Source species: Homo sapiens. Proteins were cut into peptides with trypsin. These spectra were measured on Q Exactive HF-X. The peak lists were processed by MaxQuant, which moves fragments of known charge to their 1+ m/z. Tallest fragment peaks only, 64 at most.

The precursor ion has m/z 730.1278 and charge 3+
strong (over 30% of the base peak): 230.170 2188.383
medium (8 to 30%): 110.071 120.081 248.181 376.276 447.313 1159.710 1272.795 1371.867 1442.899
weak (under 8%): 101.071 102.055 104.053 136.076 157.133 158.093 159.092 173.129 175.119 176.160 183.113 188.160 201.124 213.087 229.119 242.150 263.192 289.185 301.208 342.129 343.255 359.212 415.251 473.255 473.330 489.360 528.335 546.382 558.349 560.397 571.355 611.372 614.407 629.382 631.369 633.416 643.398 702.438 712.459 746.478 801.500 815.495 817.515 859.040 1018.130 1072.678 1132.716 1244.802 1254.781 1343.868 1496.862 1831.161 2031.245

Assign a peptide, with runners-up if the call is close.
(tmt)-EIAK(tmt)ATSIVAWLAK(tmt), 99%

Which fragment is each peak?
376.28 [y1] | 447.31 [y2] | 560.40 [y3] | 746.48 [y4] | 817.52 [y5] | 859.04 [y12^2] | 359.21 [b1] | 1072.68 [b6] | 1159.71 [b7] | 1272.80 [b8] | 1371.87 [b9] | 1442.90 [b10] | 571.36 [b7-H2O^2] | 1254.78 [b8-H2O] | 1244.80 [a8] | 1343.87 [a9] | 2188.38 [precursor] | 102.06 [E immonium] | 159.09 [W immonium] | 230.17 [tag ion]

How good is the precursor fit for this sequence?
Against the calculated m/z of 730.1273, the error is +0.7 ppm.

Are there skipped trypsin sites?
Yes: after K4 (1 in all).

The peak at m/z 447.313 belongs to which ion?
m/z 447.313 represents y2, namely the last 2 residues (AK), charge 1+.